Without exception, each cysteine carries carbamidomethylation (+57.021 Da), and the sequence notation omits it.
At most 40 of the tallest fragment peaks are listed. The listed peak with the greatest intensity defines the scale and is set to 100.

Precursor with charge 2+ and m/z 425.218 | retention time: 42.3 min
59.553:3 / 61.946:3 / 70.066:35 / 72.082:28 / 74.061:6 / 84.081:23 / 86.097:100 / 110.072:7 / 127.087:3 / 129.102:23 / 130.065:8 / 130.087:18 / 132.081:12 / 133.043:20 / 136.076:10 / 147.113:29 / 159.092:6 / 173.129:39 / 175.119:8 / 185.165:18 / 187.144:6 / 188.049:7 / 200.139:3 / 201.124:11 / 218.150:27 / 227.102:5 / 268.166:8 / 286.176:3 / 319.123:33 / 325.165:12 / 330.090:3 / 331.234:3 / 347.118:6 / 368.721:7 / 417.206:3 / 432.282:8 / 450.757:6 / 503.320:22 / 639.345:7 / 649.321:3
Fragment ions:
147.113 → y1 +K
218.150 → y2 +A
331.234 → y3 +I
432.282 → y4 +T
503.320 → y5 +A
347.118 → b2 +CW
129.102 → y1-H2O
130.087 → y1-NH3
200.139 → y2-H2O
201.124 → y2-NH3
133.043 → a1
319.123 → a2
268.166 → internal ATI-H2O
286.176 → internal ATI
74.061 → imm(T)
84.081 → imm(K-NH3)
86.097 → imm(L/I)
159.092 → imm(W)
Matches:
- CWATIAK [confident]
Modified residues: only the fixed ones; Elemental formula: C38H60N10O10S; Theoretical neutral mass: 848.4215 Da; Share of listed intensity explained: 60%; Neutral mass: 848.421 Da

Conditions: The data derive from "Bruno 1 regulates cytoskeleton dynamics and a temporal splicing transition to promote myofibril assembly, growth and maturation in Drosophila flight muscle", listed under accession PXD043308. The sample is from Drosophila melanogaster. Recorded for this sample: material: flight muscle. Cleaved with trypsin. Which instrument and fragmentation? Q Exactive HF and HCD.